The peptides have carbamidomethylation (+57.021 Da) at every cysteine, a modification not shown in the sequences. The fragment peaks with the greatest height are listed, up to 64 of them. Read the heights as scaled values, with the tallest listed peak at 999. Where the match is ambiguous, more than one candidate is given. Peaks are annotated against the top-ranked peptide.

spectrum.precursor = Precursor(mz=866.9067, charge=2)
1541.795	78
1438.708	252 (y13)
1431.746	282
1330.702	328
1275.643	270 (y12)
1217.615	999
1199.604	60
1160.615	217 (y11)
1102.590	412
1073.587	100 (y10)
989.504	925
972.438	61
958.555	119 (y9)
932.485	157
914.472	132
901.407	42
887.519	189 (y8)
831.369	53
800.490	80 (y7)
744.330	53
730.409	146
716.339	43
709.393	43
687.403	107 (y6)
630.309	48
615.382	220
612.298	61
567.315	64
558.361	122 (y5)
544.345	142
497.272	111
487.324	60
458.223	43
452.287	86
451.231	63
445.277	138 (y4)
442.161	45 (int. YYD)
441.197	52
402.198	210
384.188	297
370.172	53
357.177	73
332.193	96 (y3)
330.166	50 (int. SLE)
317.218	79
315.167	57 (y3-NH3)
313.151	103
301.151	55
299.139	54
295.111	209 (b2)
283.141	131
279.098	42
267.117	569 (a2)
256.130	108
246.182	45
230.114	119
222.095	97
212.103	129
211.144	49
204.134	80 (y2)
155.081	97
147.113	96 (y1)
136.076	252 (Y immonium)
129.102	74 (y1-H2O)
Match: MYYDSDASLELLQGK
Confidence: firm
Modifications: none
Elemental formula: C76H117N17O27S
Monoisotopic mass: 1731.8026 Da
Bond coverage: 13 of 14
Order taken from the database: M1-Y2

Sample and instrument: Proteolytic enzyme: trypsin. MS used: Orbitrap Exploris 480.